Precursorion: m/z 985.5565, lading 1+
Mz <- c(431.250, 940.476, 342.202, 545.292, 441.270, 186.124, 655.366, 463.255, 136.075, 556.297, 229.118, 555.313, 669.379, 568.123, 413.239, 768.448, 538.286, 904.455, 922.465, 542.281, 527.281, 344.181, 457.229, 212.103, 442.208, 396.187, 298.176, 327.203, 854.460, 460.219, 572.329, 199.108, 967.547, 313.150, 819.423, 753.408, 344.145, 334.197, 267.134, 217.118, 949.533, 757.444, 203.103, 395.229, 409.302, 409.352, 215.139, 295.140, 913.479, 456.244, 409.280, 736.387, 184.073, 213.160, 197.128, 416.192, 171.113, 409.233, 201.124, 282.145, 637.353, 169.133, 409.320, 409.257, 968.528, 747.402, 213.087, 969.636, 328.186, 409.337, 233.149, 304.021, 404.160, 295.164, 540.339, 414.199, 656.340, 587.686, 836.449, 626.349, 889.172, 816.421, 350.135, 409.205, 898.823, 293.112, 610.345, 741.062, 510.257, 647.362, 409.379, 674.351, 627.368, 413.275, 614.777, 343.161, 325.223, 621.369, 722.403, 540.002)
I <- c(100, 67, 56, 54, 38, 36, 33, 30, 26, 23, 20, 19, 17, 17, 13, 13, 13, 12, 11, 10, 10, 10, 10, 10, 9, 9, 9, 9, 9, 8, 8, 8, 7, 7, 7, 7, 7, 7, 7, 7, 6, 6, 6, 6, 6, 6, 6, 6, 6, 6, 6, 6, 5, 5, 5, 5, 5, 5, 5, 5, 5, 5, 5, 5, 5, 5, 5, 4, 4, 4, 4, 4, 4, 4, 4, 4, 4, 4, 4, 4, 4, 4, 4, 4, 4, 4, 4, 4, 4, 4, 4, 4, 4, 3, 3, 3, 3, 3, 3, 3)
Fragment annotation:
233.149,y(2) +TL
334.197,y(3) +T
431.250,y(4) +P
545.292,y(5) +N
757.444,y(7) +LV
229.118,b(2) +DI
342.202,b(3) +L
441.270,b(4) +V
555.313,b(5) +N
753.408,b(7) +PT
854.460,b(8) +T
215.139,y(2)-H2O
413.239,y(4)-H2O
527.281,y(5)-H2O
626.349,y(6)-H2O
538.286,b(5)-NH3
736.387,b(7)-NH3
836.449,b(8)-H2O
201.124,a(2)
413.275,a(4)
967.547,precursor-H2O
968.528,precursor-NH3
295.140,int. NPT-H2O
313.150,int. NPT
327.203,int. LVN
414.199,int. NPTT
Putative peptide: DILVNPTTL (high, 99%)
Elemental formula: C44H76N10O15 | Mass error: +0.1 ppm | Bond coverage: 7 of 8 | Protein match: Bifunctional apoptosis regulator (BFAR, Q9NZS9) | Taxon: Homo sapiens | Measured neutral mass: 984.549 Da

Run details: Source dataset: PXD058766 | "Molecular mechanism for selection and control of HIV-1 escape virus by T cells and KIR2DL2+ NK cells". Species listed for the study: Homo sapiens and Human immunodeficiency virus 1. Experimental condition: strain: CD4.221-C*12:02; material: B lymphoblastoid cells; treatment: HIV-1 NL4-3 PolV472A infection; genotype: virus Pol V472A mutant; time: 3 days post infection; extract: HLA class I peptides (W6/32 immunoprecipitation); fraction: odd fraction pool. Enzyme field: none; sample not digested. Measured on Q Exactive HF.